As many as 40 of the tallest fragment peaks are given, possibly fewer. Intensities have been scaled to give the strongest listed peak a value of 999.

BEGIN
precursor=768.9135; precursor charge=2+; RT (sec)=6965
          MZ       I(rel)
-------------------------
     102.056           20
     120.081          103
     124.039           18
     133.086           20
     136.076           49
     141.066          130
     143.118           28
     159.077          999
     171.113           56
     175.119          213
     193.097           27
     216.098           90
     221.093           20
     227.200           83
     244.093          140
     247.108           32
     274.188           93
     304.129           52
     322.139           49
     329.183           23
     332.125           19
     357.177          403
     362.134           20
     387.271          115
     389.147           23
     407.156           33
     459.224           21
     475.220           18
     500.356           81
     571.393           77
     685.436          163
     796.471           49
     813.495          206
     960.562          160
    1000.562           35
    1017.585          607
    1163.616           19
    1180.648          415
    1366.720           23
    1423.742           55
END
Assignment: LGE(+57.02)YGFQNALLVR [0.40] / LGE(+57.02)YGFQNALIVR [0.40] / (+57.02)-LGEYGFQNALLVR [0.05]
Neutral mass: 1535.812 Da
What each peak is (first sequence): 120.081 [F immonium]; 136.076 [Y immonium]; 143.118 [a2]; 171.113 [b2]; 175.119 [y1]; 193.097 [int. YG-28]; 216.098 [int. GE(+57.02)-28]; 221.093 [int. YG]; 244.093 [int. GE(+57.02)]; 274.188 [y2]; 329.183 [a3]; 357.177 [b3]; 387.271 [y3]; 389.147 [int. GE(+57.02)Y-18]; 407.156 [int. GE(+57.02)Y]; 500.356 [y4]; 571.393 [y5]; 685.436 [y6]; 796.471 [y7-17]; 813.495 [y7]; 960.562 [y8]; 1000.562 [y9-17]; 1017.585 [y9]; 1163.616 [y10-17]; 1180.648 [y10]; 1366.720 [y11]; 1423.742 [y12]

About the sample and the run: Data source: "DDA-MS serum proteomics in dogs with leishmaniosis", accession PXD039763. Taxonomy: Canis lupus familiaris. Conditions of this sample: material: serum; extract: SCX elution 100 mM NH4HCO3. Proteolysis was carried out with trypsin. Instrument used: Q Exactive.